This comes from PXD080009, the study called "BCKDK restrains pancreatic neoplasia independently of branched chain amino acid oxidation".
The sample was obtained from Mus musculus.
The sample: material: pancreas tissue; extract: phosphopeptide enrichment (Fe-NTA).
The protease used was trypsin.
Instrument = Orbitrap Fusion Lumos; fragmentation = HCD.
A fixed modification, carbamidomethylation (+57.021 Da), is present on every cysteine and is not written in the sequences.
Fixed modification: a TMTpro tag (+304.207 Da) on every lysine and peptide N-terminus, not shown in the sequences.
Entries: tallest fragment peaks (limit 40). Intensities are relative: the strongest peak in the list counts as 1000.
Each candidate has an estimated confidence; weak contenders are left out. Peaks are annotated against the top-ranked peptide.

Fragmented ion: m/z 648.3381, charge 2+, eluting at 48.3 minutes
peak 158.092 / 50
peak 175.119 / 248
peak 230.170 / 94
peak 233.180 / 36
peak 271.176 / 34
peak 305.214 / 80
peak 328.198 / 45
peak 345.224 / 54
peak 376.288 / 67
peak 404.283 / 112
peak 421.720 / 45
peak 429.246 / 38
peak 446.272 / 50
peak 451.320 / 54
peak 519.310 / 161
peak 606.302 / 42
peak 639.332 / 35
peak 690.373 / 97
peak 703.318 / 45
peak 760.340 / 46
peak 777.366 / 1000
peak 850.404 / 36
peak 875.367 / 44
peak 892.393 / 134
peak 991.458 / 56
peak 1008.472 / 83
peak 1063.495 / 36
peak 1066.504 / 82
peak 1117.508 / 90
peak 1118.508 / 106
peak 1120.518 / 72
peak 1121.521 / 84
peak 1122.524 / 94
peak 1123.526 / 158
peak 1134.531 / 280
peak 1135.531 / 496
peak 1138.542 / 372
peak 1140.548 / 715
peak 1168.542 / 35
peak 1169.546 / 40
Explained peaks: {"y1 +R": 175.119, "y3 +GL": 345.224, "y4 +T": 446.272, "y5 +C": 606.302, "y7 +GN": 777.366, "y8 +D": 892.393, "b1 +V": 404.283, "b2 +D": 519.310, "b4 +GN": 690.373, "b5 +C": 850.404, "b7 +TG": 1008.472, "y1-NH3": 158.092, "y2-NH3": 271.176, "y3-NH3": 328.198, "y4-NH3": 429.246, "y6-NH3": 703.318, "y7-NH3": 760.340, "y8-NH3": 875.367, "a1": 376.288, "parent-H2O^2": 639.332, "tag ion": 305.214}
Best hit: VDGNCTGLR (confidence 0.99)
Chemical formula: C46[13C]7H91N15[15N]2O18S
Error: -0.6 ppm
Matched intensity: 46%
Backbone bonds with an ion: 7 of 8
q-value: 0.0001
Observed mass: 1294.662 Da
Order not shown by the fragments: G3-N4